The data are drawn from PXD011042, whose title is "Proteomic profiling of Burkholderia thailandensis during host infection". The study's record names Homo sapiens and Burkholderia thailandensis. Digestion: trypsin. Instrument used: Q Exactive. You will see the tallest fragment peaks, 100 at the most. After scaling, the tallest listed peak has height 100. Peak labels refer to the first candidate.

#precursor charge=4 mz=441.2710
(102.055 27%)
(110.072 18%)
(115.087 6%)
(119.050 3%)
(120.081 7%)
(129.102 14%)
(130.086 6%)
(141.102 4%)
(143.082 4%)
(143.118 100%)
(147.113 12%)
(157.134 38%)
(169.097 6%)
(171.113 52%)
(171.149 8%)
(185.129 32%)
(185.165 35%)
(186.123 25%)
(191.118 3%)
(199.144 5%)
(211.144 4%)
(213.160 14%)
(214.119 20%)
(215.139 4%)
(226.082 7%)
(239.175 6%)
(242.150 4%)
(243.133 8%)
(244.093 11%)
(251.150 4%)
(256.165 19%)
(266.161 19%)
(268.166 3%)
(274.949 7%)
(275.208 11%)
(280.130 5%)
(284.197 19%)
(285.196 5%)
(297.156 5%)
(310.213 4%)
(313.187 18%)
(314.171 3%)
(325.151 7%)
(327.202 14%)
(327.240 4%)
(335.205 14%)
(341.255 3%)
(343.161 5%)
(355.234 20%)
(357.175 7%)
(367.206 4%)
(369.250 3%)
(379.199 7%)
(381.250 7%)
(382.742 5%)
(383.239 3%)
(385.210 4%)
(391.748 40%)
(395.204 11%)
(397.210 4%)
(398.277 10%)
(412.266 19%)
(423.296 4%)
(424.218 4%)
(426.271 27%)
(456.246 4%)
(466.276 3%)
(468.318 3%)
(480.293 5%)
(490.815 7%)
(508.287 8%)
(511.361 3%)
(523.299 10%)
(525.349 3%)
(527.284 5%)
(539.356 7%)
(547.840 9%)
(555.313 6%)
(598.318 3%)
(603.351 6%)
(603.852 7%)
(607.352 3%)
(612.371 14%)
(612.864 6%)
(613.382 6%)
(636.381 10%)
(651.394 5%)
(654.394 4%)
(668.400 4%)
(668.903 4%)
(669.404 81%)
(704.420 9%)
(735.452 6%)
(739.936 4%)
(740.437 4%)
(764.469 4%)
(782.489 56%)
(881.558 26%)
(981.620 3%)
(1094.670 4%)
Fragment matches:
147.113,y1 +K
275.208,y2 +K
412.266,y3 +H
525.349,y4 +I
669.404,y6 +GS
335.205,y6 2+
782.489,y7 +L
391.748,y7 2+
881.558,y8 +V
490.815,y9 2+ +V
1094.670,y10 +N
547.840,y10 2+
668.903,y12 2+ +LE
704.420,y13 2+ +A
739.936,y14 2+ +A
171.113,b2 +AV
284.197,b3 +L
355.234,b4 +A
426.271,b5 +A
539.356,b6 +L
668.400,b7 +E
129.102,y1-H2O
130.086,y1-NH3
651.394,y6-H2O
382.742,y7-H2O 2+
383.239,y7-NH3 2+
603.351,y11-H2O 2+
603.852,y11-NH3 2+
143.118,a2
327.240,a4
398.277,a5
511.361,a6
115.087,int AA-CO
143.082,int AA
157.134,int LA-CO
171.149,int VV-CO
185.129,int LA
185.165,int VL-CO
186.123,int NV-CO
199.144,int VV
213.160,int VL
214.119,int NV
215.139,int LE-CO
226.082,int EN-H2O
243.133,int LE
244.093,int EN
251.150,int IH
256.165,int LAA
266.161,int HK
313.187,int NVV
314.171,int ALE
325.151,int ENV-H2O
343.161,int ENV
357.175,int LEN
369.250,int LAAL
385.210,int AALE
395.204,int GSIH
456.246,int LENV
466.276,int SIHK
102.055,imm(E)
110.072,imm(H)
740.437,y14 2+ M+1
Best hit: AVLAALENVVLGSIHKK, firm, 99%
Modifications: none | Theoretical neutral mass: 1761.0513 Da | Precursor error: +2.1 ppm | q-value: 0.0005 | Source protein: Bacterial DNA-binding family protein (C7S16_6583, A0AAW9CSK5) | Taxon: Burkholderia thailandensis